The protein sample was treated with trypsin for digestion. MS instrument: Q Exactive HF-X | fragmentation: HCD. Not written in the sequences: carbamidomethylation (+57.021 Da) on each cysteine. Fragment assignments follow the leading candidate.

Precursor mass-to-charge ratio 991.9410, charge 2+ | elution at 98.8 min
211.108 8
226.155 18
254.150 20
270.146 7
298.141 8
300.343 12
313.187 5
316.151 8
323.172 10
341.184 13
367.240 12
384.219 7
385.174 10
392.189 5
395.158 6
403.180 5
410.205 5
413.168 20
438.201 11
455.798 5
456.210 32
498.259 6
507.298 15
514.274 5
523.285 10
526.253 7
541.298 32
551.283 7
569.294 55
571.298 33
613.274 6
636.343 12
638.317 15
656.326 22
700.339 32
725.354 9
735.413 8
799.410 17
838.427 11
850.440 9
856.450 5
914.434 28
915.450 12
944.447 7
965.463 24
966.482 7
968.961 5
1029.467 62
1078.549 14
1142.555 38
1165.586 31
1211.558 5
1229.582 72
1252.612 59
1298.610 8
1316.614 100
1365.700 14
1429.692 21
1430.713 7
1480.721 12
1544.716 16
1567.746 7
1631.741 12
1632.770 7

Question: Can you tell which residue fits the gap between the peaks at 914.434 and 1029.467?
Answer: Gap: 115.033 | Match: aspartate (D) | Residue mass: 115.027

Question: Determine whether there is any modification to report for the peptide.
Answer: Yes. Modification list: phosphorylation on S2, oxidation on M15 and a heavy SILAC label on R18.

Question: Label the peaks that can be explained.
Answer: 367.240 -> y(3) +SVR(+6.02); 514.274 -> y(4) +M(+15.99); 571.298 -> y(5) +G; 700.339 -> y(6) +E; 799.410 -> y(7) +V; 914.434 -> y(8) +D; 1029.467 -> y(9) +D; 1142.555 -> y(10) +L; 1229.582 -> y(11) +S; 1316.614 -> y(12) +S; 1429.692 -> y(13) +L; 1544.716 -> y(14) +D; 1631.741 -> y(15) +S; 507.298 -> y(5)-CH4SO; 636.343 -> y(6)-CH4SO; 735.413 -> y(7)-CH4SO; 850.440 -> y(8)-CH4SO; 965.463 -> y(9)-CH4SO; 1078.549 -> y(10)-CH4SO; 1165.586 -> y(11)-CH4SO; 1211.558 -> y(11)-H2O; 1252.612 -> y(12)-CH4SO; 1298.610 -> y(12)-H2O; 1365.700 -> y(13)-CH4SO; 1480.721 -> y(14)-CH4SO; 254.150 -> b(3)-H3PO4; 341.184 -> b(4)-H3PO4; 456.210 -> b(5)-H3PO4; 569.294 -> b(6)-H3PO4; 656.326 -> b(7)-H3PO4; 856.450 -> b(9)-H3PO4; 298.141 -> int(LSD-H2O); 316.151 -> int(LSD)

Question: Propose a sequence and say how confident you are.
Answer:
* AS(+79.97)LSDLSSLDDVEGM(+15.99)SVR(+6.02) (85%)
* ASLS(+79.97)DLSSLDDVEGM(+15.99)SVR(+6.02) (10%)
Localization is not certain.